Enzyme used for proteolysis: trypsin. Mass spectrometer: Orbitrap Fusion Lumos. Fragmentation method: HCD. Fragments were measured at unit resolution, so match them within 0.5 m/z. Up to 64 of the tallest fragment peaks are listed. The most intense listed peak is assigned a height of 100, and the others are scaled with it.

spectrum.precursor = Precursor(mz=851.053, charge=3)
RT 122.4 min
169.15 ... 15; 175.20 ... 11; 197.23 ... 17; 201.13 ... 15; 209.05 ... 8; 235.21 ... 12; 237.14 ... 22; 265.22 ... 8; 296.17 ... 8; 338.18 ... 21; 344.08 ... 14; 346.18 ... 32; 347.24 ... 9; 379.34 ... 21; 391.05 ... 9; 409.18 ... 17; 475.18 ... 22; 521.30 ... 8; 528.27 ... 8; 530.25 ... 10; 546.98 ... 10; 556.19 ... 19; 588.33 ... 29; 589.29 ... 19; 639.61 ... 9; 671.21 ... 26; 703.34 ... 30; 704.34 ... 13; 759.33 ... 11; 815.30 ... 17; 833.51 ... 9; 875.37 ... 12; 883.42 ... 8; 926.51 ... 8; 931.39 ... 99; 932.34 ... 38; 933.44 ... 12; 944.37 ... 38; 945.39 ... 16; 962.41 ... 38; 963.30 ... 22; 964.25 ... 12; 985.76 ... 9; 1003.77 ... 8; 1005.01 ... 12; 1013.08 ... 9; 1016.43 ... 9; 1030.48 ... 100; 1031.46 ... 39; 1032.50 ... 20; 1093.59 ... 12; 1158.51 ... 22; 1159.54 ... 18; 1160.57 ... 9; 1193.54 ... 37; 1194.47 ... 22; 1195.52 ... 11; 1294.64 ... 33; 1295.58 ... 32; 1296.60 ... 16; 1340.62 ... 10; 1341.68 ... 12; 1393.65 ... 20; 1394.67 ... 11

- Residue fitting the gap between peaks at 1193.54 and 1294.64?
  A gap of 101.10 fits threonine (T), residue mass 101.05.

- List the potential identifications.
  EPEAFDWSPVVTYVC[+125.0477]DLEGNR, 0.99

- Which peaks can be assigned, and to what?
  175.20,y1
209.05,b2-H2O
338.18,b3-H2O
346.18,y3
409.18,b4-H2O
475.18,y4
556.19,b5-H2O
588.33,y5
703.34,y6
704.34,y6 iso1
875.37,b7
931.39,y7
932.34,y7 iso1
944.37,b8-H2O
945.39,b8-H2O iso1
962.41,b8
963.30,b8 iso1
1030.48,y8
1031.46,y8 iso1
1158.51,b10
1159.54,b10 iso1
1193.54,y9
1194.47,y9 iso1
1294.64,y10
1295.58,y10 iso1
1340.62,b12-H2O
1393.65,y11
1394.67,y11 iso1

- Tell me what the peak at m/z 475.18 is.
  The ion y4 gives the peak at m/z 475.18; it corresponds to the last 4 residues (EGNR), charge 1+.